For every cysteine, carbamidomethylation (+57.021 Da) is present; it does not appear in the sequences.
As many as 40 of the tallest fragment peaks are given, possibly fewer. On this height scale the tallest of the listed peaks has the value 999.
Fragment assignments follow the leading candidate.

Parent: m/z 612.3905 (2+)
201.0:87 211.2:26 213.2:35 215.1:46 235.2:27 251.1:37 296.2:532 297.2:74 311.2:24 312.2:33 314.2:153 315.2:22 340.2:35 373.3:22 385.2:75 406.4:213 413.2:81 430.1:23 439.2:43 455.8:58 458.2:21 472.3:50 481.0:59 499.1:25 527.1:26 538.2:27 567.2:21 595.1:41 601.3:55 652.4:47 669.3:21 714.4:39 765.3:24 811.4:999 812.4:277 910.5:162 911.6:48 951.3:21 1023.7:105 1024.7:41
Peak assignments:
201.0 b2+
296.2 b3-H2O+
314.2 b3+
373.3 y3+
385.2 a4+
406.4 y7++
413.2 b4+
455.8 y8++
472.3 y4+
601.3 y5+
714.4 y6+
811.4 y7+
812.4 y7+ iso1
910.5 y8+
911.6 y8+ iso1
1023.7 y9+
1024.7 y9+ iso1
Top candidate: VTIVPLEVVVR [confident]
Mass error: +1.3 ppm
Share of listed intensity explained: 80%
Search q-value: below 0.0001
Protein: Phosphoribosylaminoimidazole-succinocarboxamide synthase (purC, P12046)
Measured neutral mass: 1222.766 Da
Residues the ladder does not order: V1-T2, V9-R11

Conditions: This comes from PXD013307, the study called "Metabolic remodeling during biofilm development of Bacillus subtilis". In terms of species, the sample is from Bacillus subtilis subsp. subtilis NCIB 3610 = ATCC 6051 = DSM 10. Recorded for this sample: strain: NCIB 3610; material: pellicle biofilm cells; time: 28 h. Digest: trypsin. Fragmentation mode: HCD. Fragment m/z values are accurate only to about 0.5.